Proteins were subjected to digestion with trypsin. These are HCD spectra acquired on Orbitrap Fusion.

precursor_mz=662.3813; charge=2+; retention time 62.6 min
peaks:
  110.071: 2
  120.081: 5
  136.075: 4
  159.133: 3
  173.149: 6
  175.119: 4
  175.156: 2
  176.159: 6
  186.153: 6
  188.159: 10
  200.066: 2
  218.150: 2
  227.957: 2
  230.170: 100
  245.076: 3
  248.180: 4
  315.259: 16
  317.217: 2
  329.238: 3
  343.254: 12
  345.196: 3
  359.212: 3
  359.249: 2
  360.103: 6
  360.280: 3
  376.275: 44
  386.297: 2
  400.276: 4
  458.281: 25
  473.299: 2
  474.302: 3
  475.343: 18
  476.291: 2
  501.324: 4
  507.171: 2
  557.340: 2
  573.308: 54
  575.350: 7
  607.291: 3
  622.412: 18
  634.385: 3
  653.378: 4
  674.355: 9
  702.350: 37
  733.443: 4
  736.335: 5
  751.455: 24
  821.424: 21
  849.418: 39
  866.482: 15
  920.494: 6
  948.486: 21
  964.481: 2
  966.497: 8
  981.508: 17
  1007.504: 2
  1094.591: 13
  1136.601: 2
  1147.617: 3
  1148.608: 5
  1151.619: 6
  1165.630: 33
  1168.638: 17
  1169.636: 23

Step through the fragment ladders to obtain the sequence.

The uncharged mass of the precursor at m/z 662.3813 (2+) is 1322.748 Da.

We read the y series from the C-terminus, starting from water plus a proton (19.018):
y1 376.275: +357.257 = K(+229.16)
y2 475.343: +99.068 = V
y3 622.412: +147.069 = F
y4 751.455: +129.043 = E
y5 866.482: +115.027 = D
y6 981.508: +115.026 = D
MH+ minus the last y ion: 342.25 = L/I with the terminal +229.16

b ladder from the N-terminus, baseline proton = 1.007:
b1 343.254: +342.247 = L/I with the terminal +229.16
b2 458.281: +115.027 = D
b3 573.308: +115.027 = D
b4 702.350: +129.042 = E
b5 849.418: +147.068 = F
b6 948.486: +99.068 = V
Gap between the last b ion and the whole peptide (MH+, less water): 357.26 = K(+229.16)

The spectrum is assigned to [TMT6plex]-LDDEFVK[TMT6plex], calculated mass 1322.749 Da. The mass differences alone cannot distinguish L from I.

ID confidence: 0.99
Matched peaks: 120.08 Imm-F, 230.17 tag ion, 245.08 internal-DE, 315.26 a1, 343.25 b1, 359.25 y1-NH3, 360.10 internal-DDE, 376.28 y1, 458.28 b2, 475.34 y2, 507.17 internal-DDEF, 573.31 b3, 622.41 y3, 653.38 precursor-H2O²⁺, 674.36 a4, 702.35 b4, 733.44 y4-H2O, 751.46 y4, 821.42 a5, 849.42 b5, 866.48 y5, 920.49 a6, 948.49 b6, 964.48 y6-NH3, 981.51 y6